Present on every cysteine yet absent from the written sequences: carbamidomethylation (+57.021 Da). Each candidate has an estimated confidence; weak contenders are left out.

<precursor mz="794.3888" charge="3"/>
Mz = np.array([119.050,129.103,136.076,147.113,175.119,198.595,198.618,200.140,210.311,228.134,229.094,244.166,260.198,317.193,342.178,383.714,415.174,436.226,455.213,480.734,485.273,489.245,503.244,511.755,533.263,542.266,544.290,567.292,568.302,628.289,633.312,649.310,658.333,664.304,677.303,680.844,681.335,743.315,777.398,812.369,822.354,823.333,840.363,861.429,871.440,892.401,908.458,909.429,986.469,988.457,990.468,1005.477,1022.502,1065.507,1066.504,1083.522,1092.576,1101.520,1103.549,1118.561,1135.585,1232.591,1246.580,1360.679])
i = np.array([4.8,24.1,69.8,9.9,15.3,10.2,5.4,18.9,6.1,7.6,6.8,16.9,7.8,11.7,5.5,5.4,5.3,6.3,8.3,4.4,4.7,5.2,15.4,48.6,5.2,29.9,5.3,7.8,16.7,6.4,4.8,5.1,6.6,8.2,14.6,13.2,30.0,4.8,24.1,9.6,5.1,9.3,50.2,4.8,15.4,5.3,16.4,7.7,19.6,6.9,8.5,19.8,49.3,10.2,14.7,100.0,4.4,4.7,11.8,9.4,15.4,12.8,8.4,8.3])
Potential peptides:
- IPNNQNINNLYPN(deam)NVNHYPK (prob. 0.90)
Modifications: deamidation on N13; Elemental formula: C105H157N31O33; Theoretical neutral mass: 2380.1560 Da; Precursor mass error: -4.8 ppm; Source protein: Spore coat assembly asparagine-rich protein (CD630_03110, Q18D54); Residues: 49-68; Taxon: Clostridioides difficile; Precursor neutral mass: 2380.145 Da; Order taken from the database: I1-Q5, I7-N8, N14-V15, H17-Y18
Annotated peaks: y1-H2O = 129.10, Y immonium = 136.08, y1 = 147.11, int(NI-CO) = 200.14, int(NI) = 228.13, int(NN) = 229.09, y2 = 244.17, int(NIN) = 342.18, int(NHY) = 415.17, y7 2+ = 436.23, y9 2+ = 542.27, y4 = 544.29, b5 = 567.29, y5 = 658.33, b6-NH3 = 664.30, int(PN(deam)NVNH) = 677.30, b6 = 681.34, y7 = 871.44, b8 = 908.46, y8 = 986.47, b9-NH3 = 1005.48, b9 = 1022.50, y9-NH3 = 1066.50, y9 = 1083.52, b10-NH3 = 1118.56, b10 = 1135.59, y10 = 1246.58

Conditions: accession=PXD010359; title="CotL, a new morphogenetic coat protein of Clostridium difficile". Origin (species): Clostridioides difficile 630. Conditions of this sample: strain: 630; material: spores; extract: total spore proteins, urea 8 M. enzyme=trypsin. Spectra were acquired by HCD fragmentation; the instrument was Q Exactive HF.